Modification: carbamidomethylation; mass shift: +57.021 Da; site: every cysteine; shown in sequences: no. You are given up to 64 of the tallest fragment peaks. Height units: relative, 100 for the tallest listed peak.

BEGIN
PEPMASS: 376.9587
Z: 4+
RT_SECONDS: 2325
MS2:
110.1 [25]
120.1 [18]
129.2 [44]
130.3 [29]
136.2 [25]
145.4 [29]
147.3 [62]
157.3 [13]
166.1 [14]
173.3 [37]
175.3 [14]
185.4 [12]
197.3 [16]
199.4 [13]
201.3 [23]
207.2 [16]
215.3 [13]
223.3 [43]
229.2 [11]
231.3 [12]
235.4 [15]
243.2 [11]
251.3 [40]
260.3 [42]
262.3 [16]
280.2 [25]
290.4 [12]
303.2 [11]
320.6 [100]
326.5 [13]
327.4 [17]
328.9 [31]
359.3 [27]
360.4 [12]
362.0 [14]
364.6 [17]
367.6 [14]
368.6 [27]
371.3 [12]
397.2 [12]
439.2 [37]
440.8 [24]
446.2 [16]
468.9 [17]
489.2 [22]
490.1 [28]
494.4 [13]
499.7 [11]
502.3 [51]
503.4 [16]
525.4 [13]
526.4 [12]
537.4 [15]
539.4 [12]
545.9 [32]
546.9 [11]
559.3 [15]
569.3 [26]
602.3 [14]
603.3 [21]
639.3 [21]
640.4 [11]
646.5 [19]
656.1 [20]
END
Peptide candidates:
  AENIPNLPPGGGLAGK (0.95)
Calculated mass: 1503.8045 Da
Precursor error: +0.8 ppm
Intensity explained: 25%
Backbone bonds with an ion: 7 of 15
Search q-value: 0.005
Protein: Protein phosphatase 1B (Ppm1b, P36993)
Protein positions: 344-359
Taxon: Mus musculus
Precursor neutral mass: 1503.806 Da
Ion assignments: 129.2 y1-H2O | 147.3 y1 | 173.3 a2 | 223.3 y5++ | 328.9 y8++ | 502.3 y6 | 503.4 y6 isotope | 525.4 b5 | 539.4 y12++ | 559.3 y7 or b12++ | 639.3 b6 | 640.4 b6 isotope

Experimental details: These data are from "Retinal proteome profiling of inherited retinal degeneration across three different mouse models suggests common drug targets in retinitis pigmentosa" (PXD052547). The sample under study is from Mus musculus. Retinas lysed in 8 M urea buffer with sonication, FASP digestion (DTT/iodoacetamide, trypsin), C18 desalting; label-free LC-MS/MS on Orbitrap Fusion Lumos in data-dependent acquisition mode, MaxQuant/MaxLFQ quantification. The sample: material: retina; genotype: RhoP23H/WT heterozygous; health: retinitis pigmentosa model (autosomal dominant). The proteins had been digested by trypsin. Tandem mass spectra were obtained on Orbitrap Fusion Lumos by means of HCD fragmentation. The fragment scans are low resolution (about ±0.5 m/z).